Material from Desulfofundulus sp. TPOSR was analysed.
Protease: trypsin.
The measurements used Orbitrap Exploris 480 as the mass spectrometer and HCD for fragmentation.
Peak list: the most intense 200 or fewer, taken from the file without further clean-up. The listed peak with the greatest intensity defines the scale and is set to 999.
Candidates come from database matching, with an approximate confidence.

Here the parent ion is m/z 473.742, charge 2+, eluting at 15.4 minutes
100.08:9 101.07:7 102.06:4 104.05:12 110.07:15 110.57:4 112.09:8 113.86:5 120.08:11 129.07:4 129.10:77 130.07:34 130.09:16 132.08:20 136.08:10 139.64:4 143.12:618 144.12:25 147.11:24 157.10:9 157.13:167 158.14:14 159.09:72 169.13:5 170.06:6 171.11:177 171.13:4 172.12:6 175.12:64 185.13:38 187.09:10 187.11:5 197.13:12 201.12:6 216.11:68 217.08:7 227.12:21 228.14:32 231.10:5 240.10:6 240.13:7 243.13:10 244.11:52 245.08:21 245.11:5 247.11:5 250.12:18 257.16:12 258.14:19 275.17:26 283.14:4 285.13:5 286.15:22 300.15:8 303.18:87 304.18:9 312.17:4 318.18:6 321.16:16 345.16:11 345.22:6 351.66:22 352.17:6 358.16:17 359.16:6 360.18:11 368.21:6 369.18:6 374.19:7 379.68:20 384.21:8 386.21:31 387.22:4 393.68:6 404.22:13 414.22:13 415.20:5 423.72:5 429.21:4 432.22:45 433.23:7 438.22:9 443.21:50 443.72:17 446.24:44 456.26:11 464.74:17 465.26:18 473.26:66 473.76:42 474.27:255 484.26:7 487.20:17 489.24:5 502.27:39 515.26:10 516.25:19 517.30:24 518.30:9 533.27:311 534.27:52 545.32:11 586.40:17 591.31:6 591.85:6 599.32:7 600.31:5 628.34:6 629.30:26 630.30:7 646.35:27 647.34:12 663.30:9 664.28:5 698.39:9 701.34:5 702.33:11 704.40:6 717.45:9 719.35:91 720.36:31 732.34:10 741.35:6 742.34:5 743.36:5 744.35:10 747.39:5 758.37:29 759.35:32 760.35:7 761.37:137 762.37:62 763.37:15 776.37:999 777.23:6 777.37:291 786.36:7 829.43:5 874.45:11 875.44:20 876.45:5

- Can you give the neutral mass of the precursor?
  First m/z − 1.00728, then × 2: 945.469 Da.

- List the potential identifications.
  AVGWTEQR
Assignment confidence: almost certain, 99%

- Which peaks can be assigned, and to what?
  Imm-Q = 101.07, Imm-E = 102.06, Imm-R-NH3 = 112.09, int. VG-CO = 129.10, a2 = 143.12, a2 iso1 = 144.12, int. VG = 157.10, Imm-W = 159.09, b2 = 171.11, b2 iso1 = 172.12, y1 = 175.12, int. GW-CO = 216.11, b3 = 228.14, int. TE = 231.10, int. GW = 244.11, y2-NH3 = 286.15, y2 = 303.18, y2 iso1 = 304.18, int. GWT = 345.16, y5-NH3^2 = 351.66, y5-NH3^2 iso1 = 352.17, y5^2 = 360.18, y6-H2O^2 = 379.68, b4 = 414.22, y3-NH3 = 415.20, y3 = 432.22, y3 iso1 = 433.23, y7^2 = 438.22, b5 = 515.26, y4-NH3 = 516.25, y4 = 533.27, y4 iso1 = 534.27, y5-H2O = 701.34, y5-NH3 = 702.33, y5 = 719.35, y5 iso1 = 720.36, y6-H2O = 758.37, y6-NH3 = 759.35, y6-NH3 iso1 = 760.35, y6 = 776.37, y6 iso1 = 777.37, y7 = 875.44, y7 iso1 = 876.45

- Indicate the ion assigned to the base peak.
  m/z 776.37, ion y6, the last 6 residues (GWTEQR), charge 1+.

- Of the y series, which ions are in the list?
  y1, y2, y3, y4, y5, y6 and y7.